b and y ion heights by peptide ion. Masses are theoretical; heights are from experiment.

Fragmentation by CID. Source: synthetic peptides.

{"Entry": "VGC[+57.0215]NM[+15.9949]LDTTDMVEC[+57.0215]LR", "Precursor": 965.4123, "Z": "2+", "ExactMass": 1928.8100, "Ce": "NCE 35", "mzs": [288.203, 317.128, 431.171, 448.234, 512.234, 577.276, 578.206, 620.271, 676.345, 691.290, 750.331, 806.317, 807.385, 887.367, 907.365, 915.878, 922.412, 1008.412, 1023.460, 1123.439, 1124.507, 1239.534, 1254.480, 1352.618, 1353.548, 1482.591, 1499.654, 1613.697, 1642.622, 1755.706], "intensities": [20, 20, 30, 310, 20, 889, 220, 20, 500, 100, 20, 320, 589, 200, 130, 120, 669, 70, 519, 230, 919, 999, 150, 490, 480, 170, 120, 100, 30, 70], "ion": ["y(2)", "b(3)", "b(4)", "y(3)", "y(8)^2+", "y(4)", "b(5)", "y(10)^2+", "y(5)", "b(6)", "y(12)^2+", "b(7)", "y(6)", "y(14)^2+", "b(8)", "y(15)^2+", "y(7)", "b(9)", "y(8)", "b(10)", "y(9)", "y(10)", "b(11)", "y(11)", "b(12)", "b(13)", "y(12)", "y(13)", "b(14)", "b(15)"]}

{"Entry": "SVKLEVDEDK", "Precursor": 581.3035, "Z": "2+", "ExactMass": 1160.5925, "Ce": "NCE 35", "mzs": [187.108, 262.140, 315.203, 391.182, 428.287, 488.253, 506.209, 537.787, 557.329, 605.278, 656.398, 734.320, 771.425, 847.404, 900.467, 975.499, 1015.494], "intensities": [20, 130, 30, 120, 170, 999, 80, 40, 100, 130, 60, 380, 170, 609, 130, 220, 90], "ion": ["b(2)", "y(2)", "b(3)", "y(3)", "b(4)", "y(8)^2+", "y(4)", "y(9)^2+", "b(5)", "y(5)", "b(6)", "y(6)", "b(7)", "y(7)", "b(8)", "y(8)", "b(9)"]}

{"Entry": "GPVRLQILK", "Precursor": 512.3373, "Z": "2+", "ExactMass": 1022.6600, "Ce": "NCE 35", "mzs": [147.113, 155.081, 254.150, 260.197, 326.200, 373.281, 382.742, 385.766, 410.251, 439.285, 483.827, 501.340, 523.335, 614.424, 651.394, 764.478, 770.525, 869.593, 877.562], "intensities": [50, 10, 20, 200, 40, 140, 170, 20, 90, 70, 30, 20, 70, 50, 270, 859, 100, 10, 999], "ion": ["y(1)", "b(2)", "b(3)", "y(2)", "b(6)^2+", "y(3)", "b(7)^2+", "y(6)^2+", "b(4)", "b(8)^2+", "y(8)^2+", "y(4)", "b(5)", "y(5)", "b(6)", "b(7)", "y(6)", "y(7)", "b(8)"]}

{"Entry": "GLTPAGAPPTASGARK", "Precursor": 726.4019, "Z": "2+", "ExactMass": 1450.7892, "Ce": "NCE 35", "mzs": [272.160, 394.225, 431.272, 440.250, 442.751, 497.272, 506.780, 518.305, 542.299, 568.309, 589.342, 590.825, 641.349, 653.349, 665.362, 690.389, 787.442, 884.495, 934.499, 955.532, 1012.553, 1021.531, 1078.553, 1083.591, 1180.643, 1305.691], "intensities": [20, 10, 20, 20, 130, 20, 40, 30, 20, 110, 30, 999, 230, 30, 20, 40, 40, 839, 20, 60, 120, 10, 10, 30, 110, 20], "ion": ["b(3)", "y(8)^2+", "y(4)", "b(5)", "y(9)^2+", "b(6)", "y(11)^2+", "y(5)", "y(12)^2+", "b(7)", "y(6)", "y(13)^2+", "y(14)^2+", "b(15)^2+", "b(8)", "y(7)", "y(8)", "y(9)", "b(11)", "y(10)", "y(11)", "b(12)", "b(13)", "y(12)", "y(13)", "b(15)"]}

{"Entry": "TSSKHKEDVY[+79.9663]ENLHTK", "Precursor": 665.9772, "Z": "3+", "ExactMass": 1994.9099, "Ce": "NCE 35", "mzs": [189.087, 202.611, 248.160, 276.119, 335.188, 371.198, 385.219, 399.709, 404.214, 457.222, 492.713, 498.303, 506.757, 541.273, 542.247, 599.761, 612.346, 628.271, 669.368, 692.793, 728.329, 741.389, 749.814, 796.859, 798.410, 806.356, 860.906, 874.886, 904.422, 913.437, 925.409, 947.938, 984.419, 1012.506, 1083.487, 1198.514, 1327.557, 1611.705], "intensities": [10, 10, 190, 30, 70, 30, 130, 120, 90, 440, 160, 280, 539, 90, 500, 270, 609, 400, 20, 180, 290, 290, 110, 999, 230, 420, 290, 669, 819, 410, 380, 80, 420, 70, 230, 80, 30, 20], "ion": ["b(2)", "b(4)^2+", "y(2)", "b(3)", "b(6)^2+", "y(6)^2+", "y(3)", "b(7)^2+", "b(4)", "b(8)^2+", "y(7)^2+", "y(4)", "b(9)^2+", "b(5)", "y(8)^2+", "y(9)^2+", "y(5)", "b(10)^2+", "b(6)", "b(11)^2+", "y(11)^2+", "y(6)", "b(12)^2+", "y(12)^2+", "b(7)", "b(13)^2+", "y(13)^2+", "b(14)^2+", "y(14)^2+", "b(8)", "b(15)^2+", "y(15)^2+", "y(7)", "b(9)", "y(8)", "y(9)", "y(10)", "b(13)"]}

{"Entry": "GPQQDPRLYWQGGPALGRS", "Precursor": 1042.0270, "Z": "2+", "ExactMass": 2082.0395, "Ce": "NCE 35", "mzs": [779.379, 989.506, 1304.675, 1557.828], "intensities": [999, 10, 10, 10], "ion": ["b(7)", "b(18)^2+", "y(12)", "y(14)"]}